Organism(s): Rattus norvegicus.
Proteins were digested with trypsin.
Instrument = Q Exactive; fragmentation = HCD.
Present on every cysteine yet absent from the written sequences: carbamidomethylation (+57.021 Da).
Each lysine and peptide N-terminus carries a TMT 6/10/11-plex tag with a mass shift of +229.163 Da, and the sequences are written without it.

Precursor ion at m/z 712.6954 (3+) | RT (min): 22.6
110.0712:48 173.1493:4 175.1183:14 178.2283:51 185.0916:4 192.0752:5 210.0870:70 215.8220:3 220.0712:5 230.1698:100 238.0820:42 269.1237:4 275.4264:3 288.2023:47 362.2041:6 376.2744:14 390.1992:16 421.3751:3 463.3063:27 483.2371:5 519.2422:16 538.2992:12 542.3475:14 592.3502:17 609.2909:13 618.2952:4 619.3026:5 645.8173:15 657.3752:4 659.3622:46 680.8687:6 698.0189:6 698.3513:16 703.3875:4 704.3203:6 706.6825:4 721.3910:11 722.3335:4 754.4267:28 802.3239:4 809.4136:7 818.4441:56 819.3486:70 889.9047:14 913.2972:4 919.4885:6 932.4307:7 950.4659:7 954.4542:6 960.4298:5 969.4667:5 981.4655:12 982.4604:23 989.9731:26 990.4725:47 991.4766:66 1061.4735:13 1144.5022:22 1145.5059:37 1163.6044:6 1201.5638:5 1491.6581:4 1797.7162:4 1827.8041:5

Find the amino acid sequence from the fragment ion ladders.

Neutral precursor mass: 2135.064 Da, from m/z 712.6954 at charge 3+.

From the C-terminus, the y series, with water plus one proton (19.018) as its origin:
y1 376.2744: +357.2566 = K(+229.16)
y2 463.3063: +87.0319 = S
y3 592.3502: +129.0439 = E
y4 721.3910: +129.0408 = E
y5 818.4441: +97.0531 = P
y6 919.4885: +101.0444 = T
From the final y ion to the full peptide (MH+): 1216.58 = a gap that this step does not resolve

The b-ion series, read from the N-terminus, with a start of 1.007 (one proton):
b1 390.1992: +389.1919 = C(+57.02) with the terminal +229.16
b2 519.2422: +129.0430 = E
b4 704.3203: +185.0781 = possibly A + N, or G + Q
b5 819.3486: +115.0283 = D
b6 932.4307: +113.0821 = L/I
b7 1061.4735: +129.0428 = E

Across the two ladders, b 1061.4735 to the complement of y 919.4885: 156.12 = R

Partial sequence: CE[gap 185.0781]DLERTPEESK. Mass does not tell L from I, so L stands for either.

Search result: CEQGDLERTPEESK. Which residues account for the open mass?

QG weighs 185.080, for the gap of 185.0781.
Calculated mass 2135.057 Da; observed 2135.064 Da.

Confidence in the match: 0.99
Annotation: 230.17 intact tag, 362.20 a1, 376.27 y1, 390.20 b1, 463.31 y2, 519.24 b2, 538.30 y7(2+), 592.35 y3, 609.29 b8(2+), 619.30 a3, 659.36 y9(2+), 704.32 b4, 706.68 p-H2O(3+), 721.39 y4, 802.32 b5-NH3, 809.41 y12(2+), 818.44 y5, 819.35 b5, 919.49 y6, 932.43 b6, 1061.47 b7